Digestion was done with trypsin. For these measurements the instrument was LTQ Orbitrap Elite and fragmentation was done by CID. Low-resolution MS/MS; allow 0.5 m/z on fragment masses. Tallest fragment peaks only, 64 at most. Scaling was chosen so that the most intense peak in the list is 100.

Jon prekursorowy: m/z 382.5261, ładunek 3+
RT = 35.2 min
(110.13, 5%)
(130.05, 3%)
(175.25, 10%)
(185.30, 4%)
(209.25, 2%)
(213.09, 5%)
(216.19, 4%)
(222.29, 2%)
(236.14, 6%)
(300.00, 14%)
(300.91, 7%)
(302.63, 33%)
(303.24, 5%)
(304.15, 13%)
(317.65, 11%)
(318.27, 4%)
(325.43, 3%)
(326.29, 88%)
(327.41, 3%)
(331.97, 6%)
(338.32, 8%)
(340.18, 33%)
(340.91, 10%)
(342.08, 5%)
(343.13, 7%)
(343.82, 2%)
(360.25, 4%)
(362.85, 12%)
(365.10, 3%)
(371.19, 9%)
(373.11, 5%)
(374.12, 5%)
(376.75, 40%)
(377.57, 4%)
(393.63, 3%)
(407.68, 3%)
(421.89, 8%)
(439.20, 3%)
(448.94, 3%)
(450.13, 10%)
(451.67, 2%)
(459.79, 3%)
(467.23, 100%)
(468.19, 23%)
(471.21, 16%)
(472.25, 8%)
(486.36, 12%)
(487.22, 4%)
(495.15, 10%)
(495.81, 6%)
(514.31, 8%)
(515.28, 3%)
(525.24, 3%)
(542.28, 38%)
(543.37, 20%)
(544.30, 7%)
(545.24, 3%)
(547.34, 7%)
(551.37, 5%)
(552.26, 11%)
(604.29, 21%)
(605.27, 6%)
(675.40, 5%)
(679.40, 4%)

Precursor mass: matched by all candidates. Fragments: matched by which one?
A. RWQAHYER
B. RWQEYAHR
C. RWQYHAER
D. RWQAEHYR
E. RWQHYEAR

A, peptide RWQAHYER. Count the b and y ions that match: 16 for A, 9 for B, 11 for C, 11 for D and 8 for E.

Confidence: almost certain, 99%
Fragment assignments: 467.23: y3, 376.75: precursor-H2O^3+, 542.28: b4, 302.63: y4^2+, 340.18: b5^2+, 468.19: y3 isotope, 604.29: y4, 471.21: b3, 304.15: y2, 486.36: b7^2+ or y7-H2O^2+, 495.15: y7^2+, 450.13: y3-NH3, 175.25: y1, 421.89: b6^2+, 338.32: y5^2+, 343.13: b2, 605.27: y4 isotope, 110.13: immonium H, 675.40: y5, 679.40: b5